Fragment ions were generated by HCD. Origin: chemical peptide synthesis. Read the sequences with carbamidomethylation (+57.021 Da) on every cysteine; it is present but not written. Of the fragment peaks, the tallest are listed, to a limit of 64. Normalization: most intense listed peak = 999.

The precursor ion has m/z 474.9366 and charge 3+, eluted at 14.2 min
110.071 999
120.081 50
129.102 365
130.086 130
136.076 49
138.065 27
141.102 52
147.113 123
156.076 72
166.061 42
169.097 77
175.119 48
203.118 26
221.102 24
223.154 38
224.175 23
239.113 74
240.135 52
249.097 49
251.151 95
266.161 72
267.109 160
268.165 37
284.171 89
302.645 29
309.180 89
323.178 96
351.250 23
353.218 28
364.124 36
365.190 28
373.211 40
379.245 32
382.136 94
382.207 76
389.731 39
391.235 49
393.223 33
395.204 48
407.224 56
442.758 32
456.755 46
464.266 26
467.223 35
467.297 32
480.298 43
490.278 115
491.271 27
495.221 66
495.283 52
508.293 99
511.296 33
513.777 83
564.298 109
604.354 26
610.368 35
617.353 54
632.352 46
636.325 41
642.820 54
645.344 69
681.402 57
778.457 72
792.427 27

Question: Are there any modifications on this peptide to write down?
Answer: No, none to report.

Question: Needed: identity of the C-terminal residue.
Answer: Lysine (K).

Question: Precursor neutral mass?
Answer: Taking the proton mass 1.00728 off the m/z and then multiplying by 3 gives 1421.788 Da.

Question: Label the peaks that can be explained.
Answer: 147.113 (y1) | 284.171 (y2) | 511.296 (y4) | 610.368 (y5) | 681.402 (y6) | 778.457 (y7) | 389.731 (y7++) | 267.109 (b2) | 395.204 (b3) | 508.293 (b4) | 645.344 (b5) | 323.178 (b5++) | 407.224 (b7++) | 456.755 (b8++) | 513.777 (b9++) | 129.102 (y1-H2O) | 130.086 (y1-NH3) | 266.161 (y2-H2O) | 379.245 (y3-H2O) | 249.097 (b2-H2O) | 490.278 (b4-H2O) | 239.113 (a2) | 617.353 (a5) | 141.102 (internal PA-CO) | 169.097 (internal PA) | 223.154 (internal IH-CO) | 251.151 (internal IH) | 268.165 (internal PAV) | 382.207 (internal PAVN) | 632.352 (internal PAVNLH) | 110.071 (Imm-H)

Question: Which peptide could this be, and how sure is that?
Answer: HEKIHPAVNLHK
Reliability: very high
Next best: -